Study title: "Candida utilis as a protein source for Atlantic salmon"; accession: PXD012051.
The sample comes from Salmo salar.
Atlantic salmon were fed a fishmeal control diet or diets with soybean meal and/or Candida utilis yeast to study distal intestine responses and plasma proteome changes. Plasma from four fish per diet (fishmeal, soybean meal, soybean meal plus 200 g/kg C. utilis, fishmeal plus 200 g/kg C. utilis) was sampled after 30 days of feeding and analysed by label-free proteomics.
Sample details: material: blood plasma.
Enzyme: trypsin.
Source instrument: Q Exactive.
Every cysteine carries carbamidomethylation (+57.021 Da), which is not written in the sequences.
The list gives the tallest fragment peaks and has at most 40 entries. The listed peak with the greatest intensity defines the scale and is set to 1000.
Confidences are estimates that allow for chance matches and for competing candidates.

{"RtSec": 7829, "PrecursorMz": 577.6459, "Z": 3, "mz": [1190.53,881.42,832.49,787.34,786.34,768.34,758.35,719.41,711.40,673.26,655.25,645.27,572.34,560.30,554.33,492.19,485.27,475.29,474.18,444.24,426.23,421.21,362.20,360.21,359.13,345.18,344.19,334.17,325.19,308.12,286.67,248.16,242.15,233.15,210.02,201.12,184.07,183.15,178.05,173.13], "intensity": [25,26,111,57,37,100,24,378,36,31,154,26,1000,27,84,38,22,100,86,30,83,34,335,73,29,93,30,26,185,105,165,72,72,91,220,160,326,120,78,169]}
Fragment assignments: y(2) 248.16 | y(3) 362.20 | y(4) 475.29 | y(5) 572.34 | y(5)²⁺ 286.67 | y(6) 719.41 | y(6)²⁺ 360.21 | y(7) 832.49 | b(2) 201.12 | b(7) 786.34 | y(3)-H2O 344.19 | y(3)-NH3 345.18 | y(5)-H2O 554.33 | b(7)-H2O 768.34 | b(8)-H2O 881.42 | a(2) 173.13 | a(7) 758.35 | internal-SGY 308.12 | internal-PIN 325.19 | internal-GYL 334.17 | internal-SGYL 421.21 | internal-PINT 426.23
Candidates:
- ISMFSGYLLFPINTK (99%)
Chemical formula: C83H127N17O21S; Theoretical neutral mass: 1729.9113 Da; Error: +2.6 ppm; Matched intensity: 70%; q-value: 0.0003; Source protein: Cerebellin-2 (LOC123727253, A0ABM3CYA5); Organism: Salmo salar; Order not shown by the fragments: I1-S2, M3-Y7, T14-K15